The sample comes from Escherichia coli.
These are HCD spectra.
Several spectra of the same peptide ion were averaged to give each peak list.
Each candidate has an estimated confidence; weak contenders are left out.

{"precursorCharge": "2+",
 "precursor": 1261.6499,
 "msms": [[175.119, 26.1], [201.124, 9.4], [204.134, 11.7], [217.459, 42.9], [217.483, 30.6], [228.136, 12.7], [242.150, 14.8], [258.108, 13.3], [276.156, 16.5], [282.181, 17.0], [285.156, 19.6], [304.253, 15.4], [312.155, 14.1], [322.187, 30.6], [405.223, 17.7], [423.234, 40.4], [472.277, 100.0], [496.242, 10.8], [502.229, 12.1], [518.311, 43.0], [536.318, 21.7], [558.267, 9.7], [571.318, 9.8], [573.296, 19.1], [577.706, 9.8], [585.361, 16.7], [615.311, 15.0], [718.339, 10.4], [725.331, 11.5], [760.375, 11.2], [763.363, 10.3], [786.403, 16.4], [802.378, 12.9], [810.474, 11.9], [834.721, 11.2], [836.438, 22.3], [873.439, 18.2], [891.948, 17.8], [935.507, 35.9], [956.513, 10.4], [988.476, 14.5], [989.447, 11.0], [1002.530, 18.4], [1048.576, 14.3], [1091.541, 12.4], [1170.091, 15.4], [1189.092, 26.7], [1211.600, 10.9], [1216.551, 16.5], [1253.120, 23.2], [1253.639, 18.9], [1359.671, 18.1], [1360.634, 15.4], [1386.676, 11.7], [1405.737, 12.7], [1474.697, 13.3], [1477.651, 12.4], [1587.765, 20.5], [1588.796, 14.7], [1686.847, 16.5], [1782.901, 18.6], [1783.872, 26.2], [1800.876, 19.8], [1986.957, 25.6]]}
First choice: AIHTLWNVLDELDQAW[Dioxidation]LPVEK - firm
Modified residues: dioxidation on W16
Chemical formula: C116H176N28O35
Bonds covered: 13 of 20
Source protein: 2,3-bisphosphoglycerate-dependent phosphoglycerate mutase (gpmA, P62707)
Position in protein: 63-83
Explained peaks: y_2 (276.16) | b_3 (322.19) | b_4-H2O (405.22) | b_4 (423.23) | y_4 (472.28) | b_5-H2O (518.31) | b_5 (536.32) | b_10-H2O++ (573.30) | y_5 (585.36) | y_6-NH3 (786.40) | b_7 (836.44) | y_15-H2O++ (891.95) | b_8 (935.51) | y_8 (1002.53) | b_9 (1048.58) | precursor-NH3++ (1253.12) | precursor-NH3++ isotope (1253.64) | y_11 (1359.67) | b_12 (1405.74) | y_12 (1474.70) | y_13 (1587.77) | y_14 (1686.85) | y_15-H2O (1782.90) | y_15-NH3 (1783.87) | y_15 (1800.88) | y_16 (1986.96)